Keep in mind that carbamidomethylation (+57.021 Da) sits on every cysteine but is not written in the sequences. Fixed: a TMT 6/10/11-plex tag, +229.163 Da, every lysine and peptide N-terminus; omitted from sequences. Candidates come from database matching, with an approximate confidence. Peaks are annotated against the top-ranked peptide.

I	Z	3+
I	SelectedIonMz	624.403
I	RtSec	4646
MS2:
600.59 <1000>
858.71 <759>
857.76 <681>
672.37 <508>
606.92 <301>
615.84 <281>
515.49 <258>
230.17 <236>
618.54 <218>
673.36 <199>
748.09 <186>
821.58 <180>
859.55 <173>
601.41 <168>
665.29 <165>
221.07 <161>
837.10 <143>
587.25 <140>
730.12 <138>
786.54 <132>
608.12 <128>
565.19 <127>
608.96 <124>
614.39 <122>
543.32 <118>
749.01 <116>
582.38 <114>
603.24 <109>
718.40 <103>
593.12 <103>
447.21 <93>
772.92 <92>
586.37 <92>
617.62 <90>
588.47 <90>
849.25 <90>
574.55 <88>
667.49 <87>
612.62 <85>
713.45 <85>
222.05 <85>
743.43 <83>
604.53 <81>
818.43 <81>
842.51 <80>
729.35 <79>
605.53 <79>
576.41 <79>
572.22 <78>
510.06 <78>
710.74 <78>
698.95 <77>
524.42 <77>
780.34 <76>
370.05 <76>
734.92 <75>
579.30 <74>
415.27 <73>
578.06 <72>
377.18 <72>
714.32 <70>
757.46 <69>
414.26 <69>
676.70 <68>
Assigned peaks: 414.26 b2; 447.21 y2; 515.49 y5++; 543.32 b3; 565.19 y6++; 600.59 b7++; 618.54 precursor-H2O+++; 665.29 y8++; 672.37 y4; 673.36 y4 isotope; 729.35 y9++; 743.43 b5; 842.51 b6
Peptide call: AIESLVKPQAK [98%]
Formula: C77[13C]12H154N17[15N]3O22
Share of listed intensity explained: 30%
Bond coverage: 6 of 10
Protein match: Sterol regulatory element-binding protein 2 (SREBF2, Q12772)
Protein positions: 811-821

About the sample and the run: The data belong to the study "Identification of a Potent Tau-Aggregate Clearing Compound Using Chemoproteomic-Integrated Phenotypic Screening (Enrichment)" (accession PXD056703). Source species: Homo sapiens. The sample: strain: SH-SY5Y; material: cell lysate; extract: streptavidin enrichment of probe-labelled proteins. The digesting enzyme was trypsin. Mass spectrometer: Orbitrap Fusion Lumos. Fragmentation method: CID. Fragments were measured at unit resolution, so match them within 0.5 m/z.